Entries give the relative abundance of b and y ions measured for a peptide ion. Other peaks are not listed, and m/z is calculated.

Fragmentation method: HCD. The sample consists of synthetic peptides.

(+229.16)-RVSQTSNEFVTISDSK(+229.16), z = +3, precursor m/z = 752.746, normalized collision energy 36
350.719	1	b4++
376.276	12	y1
386.271	2	b1
401.243	2	b5++
444.759	3	b6++
463.308	54	y2
501.780	16	b7++
566.301	100	b8++
578.335	25	y3
639.836	75	b9++
665.367	87	y4
689.370	34	b10++
700.430	2	b4
739.894	21	b11++
778.451	29	y5
796.436	2	b12++
801.478	1	b5
839.952	2	b13++
879.498	50	y6
888.510	3	b6
897.465	2	b14++
978.567	14	y7
1002.553	5	b7
1125.635	4	y8
1131.596	21	b8
1278.664	12	b9
1377.732	4	b10
1478.780	3	b11

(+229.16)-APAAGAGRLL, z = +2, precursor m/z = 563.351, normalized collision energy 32
132.102	1	y1
245.186	8	y2
301.207	100	b1
398.260	2	b2
413.251	10	y9++
441.261	43	b8++
458.309	1	y4
469.297	7	b3
497.803	12	b9++
529.346	1	y5
540.334	12	b4
586.367	7	y6
597.356	12	b5
657.404	6	y7
668.393	8	b6
725.414	5	b7
728.441	4	y8
825.494	92	y9

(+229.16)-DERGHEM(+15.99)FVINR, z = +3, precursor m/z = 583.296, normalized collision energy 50
175.119	100	y1
289.162	15	y2
315.674	16	b3++
344.185	7	b4++
345.197	75	b1
402.246	17	y3
412.714	32	b5++
474.240	27	b2
477.236	51	b6++
501.314	14	y4
550.753	3	b7++
624.287	2	b8++
630.341	5	b3
648.383	16	y5
687.362	5	b4
787.385	2	b11++
824.421	2	b5
953.464	3	b6
1100.499	3	b7

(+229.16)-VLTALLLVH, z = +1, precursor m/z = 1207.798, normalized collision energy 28
329.239	1	b1
442.323	2	b2
543.370	3	b3
614.407	9	b4
665.434	1	y6
727.492	25	b5
766.482	2	y7
840.576	53	b6
879.566	3	y8
953.660	88	b7
1052.728	100	b8

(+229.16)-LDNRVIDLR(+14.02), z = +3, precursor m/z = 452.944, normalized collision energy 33
189.135	10	y1
302.219	100	y2
343.254	5	b1
364.716	8	b4++
414.250	2	b5++
417.246	5	y3
450.275	58	y7++
458.281	55	b2
470.793	3	b6++
528.306	53	b7++
530.330	5	y4
572.324	2	b3
584.848	1	b8++
629.398	4	y5

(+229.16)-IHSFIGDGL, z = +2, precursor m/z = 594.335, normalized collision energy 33
132.102	17	y1
189.123	25	y2
304.150	35	y3
343.254	21	b1
357.710	98	b4++
361.172	68	y4
414.252	28	b5++
442.763	38	b6++
474.256	17	y5
480.313	39	b2
500.277	49	b7++
528.787	26	b8++
567.345	63	b3
714.414	100	b4
827.498	59	b5
884.519	38	b6
999.546	5	b7
1056.568	6	b8

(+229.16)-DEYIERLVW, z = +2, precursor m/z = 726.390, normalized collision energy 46
205.097	10	y1
304.166	3	y2
345.197	32	b1
474.240	72	b2
518.269	17	b6++
573.351	11	y4
637.303	100	b3
702.393	3	y5
750.387	38	b4
815.477	2	y6
879.430	26	b5
978.541	6	y7
1107.583	13	y8

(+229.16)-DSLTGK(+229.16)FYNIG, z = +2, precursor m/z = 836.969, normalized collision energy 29
345.197	30	b1
432.229	12	b2
530.824	20	b6++
545.313	11	b3
604.358	26	b7++
646.361	8	b4
685.890	35	b8++
703.382	3	b5
742.911	100	b9++
799.453	55	b10++
970.556	1	y6
1027.577	6	y7
1060.640	1	b6
1128.625	6	y8
1207.709	1	b7
1241.709	2	y9
1328.741	7	y10

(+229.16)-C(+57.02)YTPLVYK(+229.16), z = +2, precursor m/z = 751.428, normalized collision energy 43
376.276	43	y1
390.201	100	b1
539.339	42	y2
553.264	38	b2
638.407	16	y3
654.312	31	b3
751.492	2	y4
848.544	18	y5
864.449	12	b5
949.592	2	y6
963.517	4	b6